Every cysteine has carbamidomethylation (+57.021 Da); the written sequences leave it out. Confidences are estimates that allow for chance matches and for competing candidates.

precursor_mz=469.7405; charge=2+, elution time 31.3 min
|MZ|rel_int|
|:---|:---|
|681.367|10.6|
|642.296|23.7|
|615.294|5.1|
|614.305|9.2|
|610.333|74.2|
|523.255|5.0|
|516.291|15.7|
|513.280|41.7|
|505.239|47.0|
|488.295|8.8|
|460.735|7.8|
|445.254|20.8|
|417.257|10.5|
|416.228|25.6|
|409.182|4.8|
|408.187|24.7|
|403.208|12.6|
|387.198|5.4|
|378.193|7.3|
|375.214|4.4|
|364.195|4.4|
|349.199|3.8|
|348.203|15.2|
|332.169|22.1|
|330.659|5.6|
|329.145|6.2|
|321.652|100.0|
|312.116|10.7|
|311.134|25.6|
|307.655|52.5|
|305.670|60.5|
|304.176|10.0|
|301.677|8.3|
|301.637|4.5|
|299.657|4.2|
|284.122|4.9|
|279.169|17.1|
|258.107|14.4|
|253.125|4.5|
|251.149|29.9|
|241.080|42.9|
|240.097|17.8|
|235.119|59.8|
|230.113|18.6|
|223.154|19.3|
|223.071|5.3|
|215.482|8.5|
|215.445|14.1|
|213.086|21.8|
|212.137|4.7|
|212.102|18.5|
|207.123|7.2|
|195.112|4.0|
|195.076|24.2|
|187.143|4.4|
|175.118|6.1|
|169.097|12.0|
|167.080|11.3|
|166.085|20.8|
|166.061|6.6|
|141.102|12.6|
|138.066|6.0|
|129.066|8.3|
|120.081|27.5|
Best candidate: QEAPPHIF
ID confidence: 0.99
Modified residues: none
Elemental formula: C44H63N11O12
Theoretical neutral mass: 937.4658 Da
Error: +0.7 ppm
Bond coverage: 6 of 7
Neutral mass: 937.466 Da
Order not fixed by the main ion series: Q1-E2
Peak assignments: b6-H2O++ 321.65 | y5 610.33 | y5++ 305.67 | int(PH) 235.12 | b5-H2O 505.24 | b2-NH3 241.08 | y4 513.28 | int(HI) 251.15 | imm(F) 120.08 | b3-H2O 311.13 | y3 416.23 | b4-H2O 408.19 | b6-H2O 642.30 | int(PPH) 332.17 | y1 166.09 | int(PPHI) 445.25 | int(HI-CO) 223.15 | a2 230.11 | b2-H2O 240.10 | y2 279.17 | int(PHI) 348.20 | b2 258.11 | int(AP-CO) 141.10 | int(APPH) 403.21 | int(AP) 169.10 | b3-NH3 312.12 | y6 681.37 | parent-H2O++ 460.74 | b7-H2O++ 378.19 | int(PH-CO) 207.12 | b3 329.15 | b6++ 330.66 | b7++ 387.20 | int(PP) 195.11

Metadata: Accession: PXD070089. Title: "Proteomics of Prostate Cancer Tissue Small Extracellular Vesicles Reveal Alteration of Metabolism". Species of origin: Mus musculus. The sample: material: prostate tissue small extracellular vesicles; extract: ultracentrifugation with iodixanol density cushion. The proteins underwent trypsin digestion. Instrument and fragmentation method: Q Exactive HF, HCD.